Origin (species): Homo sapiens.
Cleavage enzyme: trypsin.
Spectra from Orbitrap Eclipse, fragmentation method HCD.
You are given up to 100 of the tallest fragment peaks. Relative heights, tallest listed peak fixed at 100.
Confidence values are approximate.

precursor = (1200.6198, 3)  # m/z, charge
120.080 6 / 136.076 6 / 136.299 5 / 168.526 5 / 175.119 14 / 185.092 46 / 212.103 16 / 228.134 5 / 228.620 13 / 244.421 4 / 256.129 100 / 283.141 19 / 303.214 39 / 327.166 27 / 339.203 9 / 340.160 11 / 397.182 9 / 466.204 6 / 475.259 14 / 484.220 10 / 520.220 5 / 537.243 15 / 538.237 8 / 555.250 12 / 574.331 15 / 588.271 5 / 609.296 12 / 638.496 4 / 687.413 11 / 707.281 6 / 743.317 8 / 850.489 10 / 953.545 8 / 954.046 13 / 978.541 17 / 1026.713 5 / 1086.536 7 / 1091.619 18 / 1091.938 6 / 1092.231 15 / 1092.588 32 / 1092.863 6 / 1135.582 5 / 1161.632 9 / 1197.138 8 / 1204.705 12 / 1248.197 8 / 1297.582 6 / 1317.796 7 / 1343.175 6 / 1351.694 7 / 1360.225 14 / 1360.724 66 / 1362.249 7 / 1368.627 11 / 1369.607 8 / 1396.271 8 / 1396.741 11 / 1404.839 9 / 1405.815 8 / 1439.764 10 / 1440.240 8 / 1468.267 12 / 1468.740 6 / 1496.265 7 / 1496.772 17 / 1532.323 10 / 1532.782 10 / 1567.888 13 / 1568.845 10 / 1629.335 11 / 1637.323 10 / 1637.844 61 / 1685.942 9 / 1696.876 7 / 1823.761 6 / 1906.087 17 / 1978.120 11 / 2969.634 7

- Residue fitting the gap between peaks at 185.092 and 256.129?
  The interval measures 71.037 and matches alanine (A), residue mass 71.037.

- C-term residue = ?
  R = arginine.

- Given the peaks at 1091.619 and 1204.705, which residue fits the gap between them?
  Taking the difference yields 113.086, in agreement with leucine or isoleucine (L/I), residue mass 113.084.

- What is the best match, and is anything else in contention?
  [Acetyl]-AAAAPNAGGSAPETAGSAEAPLQYSLLLQYLVGDKR
Match confidence: very strong

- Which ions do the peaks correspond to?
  [(136.076, "immonium Y"), (175.119, "y(1)"), (185.092, "b(2)"), (212.103, "int PN"), (228.134, "a(3)"), (256.129, "b(3)"), (283.141, "int APN"), (303.214, "y(2)"), (327.166, "b(4)"), (339.203, "int PLQ"), (340.160, "int PNAG"), (397.182, "int PNAGG"), (475.259, "y(4)"), (574.331, "y(5)"), (609.296, "b(7)"), (687.413, "y(6)"), (850.489, "y(7)"), (953.545, "y(16) 2+"), (954.046, "y(16) 2+ M+1"), (978.541, "y(8)"), (1091.619, "y(9)"), (1204.705, "y(10)"), (1317.796, "y(11)"), (1351.694, "y(25)-NH3 2+"), (1360.225, "y(25) 2+"), (1404.839, "y(12)"), (1496.265, "y(29) 2+"), (1496.772, "y(29) 2+ M+1"), (1567.888, "y(13)"), (1637.323, "y(32) 2+"), (1906.087, "y(16)")]

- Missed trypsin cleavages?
  1, located after K35.

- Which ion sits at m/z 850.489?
  m/z 850.489 corresponds to y(7), i.e. the last 7 residues (YLVGDKR), charge 1+.

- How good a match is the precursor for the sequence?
  m/z calculated: 1200.6162. Resulting error: +3.0 ppm.

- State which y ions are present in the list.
  y1, y2, y4, y5, y6, y7, y8, y9, y10, y11, y12, y13, y16, y25, y29 and y32.